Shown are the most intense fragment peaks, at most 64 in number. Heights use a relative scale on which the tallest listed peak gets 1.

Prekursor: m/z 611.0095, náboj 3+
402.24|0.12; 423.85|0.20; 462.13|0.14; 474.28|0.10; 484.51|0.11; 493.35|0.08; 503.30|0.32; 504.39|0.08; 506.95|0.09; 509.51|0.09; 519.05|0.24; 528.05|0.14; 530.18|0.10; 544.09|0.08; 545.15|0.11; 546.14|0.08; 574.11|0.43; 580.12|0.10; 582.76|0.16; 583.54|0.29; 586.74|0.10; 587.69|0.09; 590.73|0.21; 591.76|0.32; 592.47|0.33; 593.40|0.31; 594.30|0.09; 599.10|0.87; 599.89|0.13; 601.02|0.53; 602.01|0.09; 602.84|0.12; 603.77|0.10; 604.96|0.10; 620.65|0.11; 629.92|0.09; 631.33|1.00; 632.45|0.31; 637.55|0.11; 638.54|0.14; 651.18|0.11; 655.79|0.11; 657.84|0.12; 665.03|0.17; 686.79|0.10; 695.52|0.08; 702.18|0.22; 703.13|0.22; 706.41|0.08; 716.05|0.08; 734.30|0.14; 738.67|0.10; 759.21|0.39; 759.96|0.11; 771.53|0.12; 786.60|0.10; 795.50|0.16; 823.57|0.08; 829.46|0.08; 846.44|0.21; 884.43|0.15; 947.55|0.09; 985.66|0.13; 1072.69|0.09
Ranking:
#1 IKVTGNGTLTSQGATNLR [99%]
Modifications: none
Mass error: +5.9 ppm
Matched intensity: 41%
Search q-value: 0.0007
Neutral mass: 1830.007 Da
Stretches of unproven order: I1-K2, V3-T4, G5-L9, N16-R18
Annotation:
402.24|0.12 [y3]; 423.85|0.20 [y8²⁺]; 462.13|0.14 [unassigned]; 474.28|0.10 [y9²⁺]; 484.51|0.11 [unassigned]; 493.35|0.08 [b10²⁺]; 503.30|0.32 [y4]; 504.39|0.08 [y4 M+1]; 506.95|0.09 [unassigned]; 509.51|0.09 [unassigned]; 519.05|0.24 [unassigned]; 528.05|0.14 [unassigned]; 530.18|0.10 [unassigned]; 544.09|0.08 [unassigned]; 545.15|0.11 [unassigned]; 546.14|0.08 [unassigned]; 574.11|0.43 [y5]; 580.12|0.10 [unassigned]; 582.76|0.16 [unassigned]; 583.54|0.29 [unassigned]; 586.74|0.10 [unassigned]; 587.69|0.09 [unassigned]; 590.73|0.21 [unassigned]; 591.76|0.32 [b12-H2O²⁺]; 592.47|0.33 [unassigned]; 593.40|0.31 [unassigned]; 594.30|0.09 [unassigned]; 599.10|0.87 [unassigned]; 599.89|0.13 [unassigned]; 601.02|0.53 [b12²⁺]; 602.01|0.09 [unassigned]; 602.84|0.12 [unassigned]; 603.77|0.10 [unassigned]; 604.96|0.10 [precursor-H2O³⁺]; 620.65|0.11 [unassigned]; 629.92|0.09 [unassigned]; 631.33|1.00 [y6]; 632.45|0.31 [y6 M+1]; 637.55|0.11 [unassigned]; 638.54|0.14 [unassigned]; 651.18|0.11 [unassigned]; 655.79|0.11 [unassigned]; 657.84|0.12 [unassigned]; 665.03|0.17 [b14²⁺]; 686.79|0.10 [unassigned]; 695.52|0.08 [y14²⁺]; 702.18|0.22 [unassigned]; 703.13|0.22 [unassigned]; 706.41|0.08 [unassigned]; 716.05|0.08 [unassigned]; 734.30|0.14 [unassigned]; 738.67|0.10 [unassigned]; 759.21|0.39 [y7]; 759.96|0.11 [unassigned]; 771.53|0.12 [unassigned]; 786.60|0.10 [unassigned]; 795.50|0.16 [y16²⁺]; 823.57|0.08 [unassigned]; 829.46|0.08 [unassigned]; 846.44|0.21 [y8]; 884.43|0.15 [b9]; 947.55|0.09 [unassigned]; 985.66|0.13 [unassigned]; 1072.69|0.09 [unassigned]

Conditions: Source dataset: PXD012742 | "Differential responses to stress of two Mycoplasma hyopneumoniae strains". Species listed for the study: Mesomycoplasma hyopneumoniae J and Mesomycoplasma hyopneumoniae 7448. Recorded for this sample: strain: 7448; treatment: control (no stress). Digestion was done with trypsin. Fragmentation: CID; instrument: LTQ Orbitrap Elite. Fragment masses are of low resolution, good to about 0.5 m/z.